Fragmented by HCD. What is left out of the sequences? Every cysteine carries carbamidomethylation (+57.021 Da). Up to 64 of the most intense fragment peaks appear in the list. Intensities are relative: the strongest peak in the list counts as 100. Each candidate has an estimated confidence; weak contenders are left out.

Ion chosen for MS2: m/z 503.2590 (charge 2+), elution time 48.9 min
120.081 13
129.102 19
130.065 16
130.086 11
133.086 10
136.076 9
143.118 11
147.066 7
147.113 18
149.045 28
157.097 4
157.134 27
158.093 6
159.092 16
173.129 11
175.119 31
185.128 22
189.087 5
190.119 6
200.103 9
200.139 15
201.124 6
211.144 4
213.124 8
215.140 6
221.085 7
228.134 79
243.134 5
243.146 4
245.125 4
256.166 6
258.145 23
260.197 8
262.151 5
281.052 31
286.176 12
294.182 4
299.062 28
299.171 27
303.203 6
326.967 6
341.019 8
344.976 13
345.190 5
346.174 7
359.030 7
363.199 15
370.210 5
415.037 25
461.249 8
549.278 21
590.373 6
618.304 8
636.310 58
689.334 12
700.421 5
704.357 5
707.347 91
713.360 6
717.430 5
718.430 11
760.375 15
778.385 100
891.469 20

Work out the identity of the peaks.
y1 = 175.119; y2 = 262.151; y3 = 363.199; y4 = 549.278; y5 = 636.310; y6 = 707.347; y7 = 778.385; y8 = 891.469; b2 = 228.134; b3 = 299.171; b4 = 370.210; y1-NH3 = 158.093; y2-NH3 = 245.125; y3-H2O = 345.190; y3-NH3 = 346.174; y5-H2O = 618.304; y6-H2O = 689.334; y7-H2O = 760.375; a2 = 200.139; internal-LA-CO = 157.134; internal-LA = 185.128; internal-TS = 189.087; internal-LAA = 256.166; imm W = 159.092

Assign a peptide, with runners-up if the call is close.
[Carbamyl]-ALAASWTSR
Estimated confidence: 99%

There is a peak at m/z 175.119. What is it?
Peak at m/z 175.119, assigned y1: the last residue (R), charge 1+.

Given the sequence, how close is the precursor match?
The error is -0.5 ppm, given a calculated m/z of 503.2592.

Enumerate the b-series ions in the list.
b2, b3 and b4.

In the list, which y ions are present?
y1, y2, y3, y4, y5, y6, y7 and y8.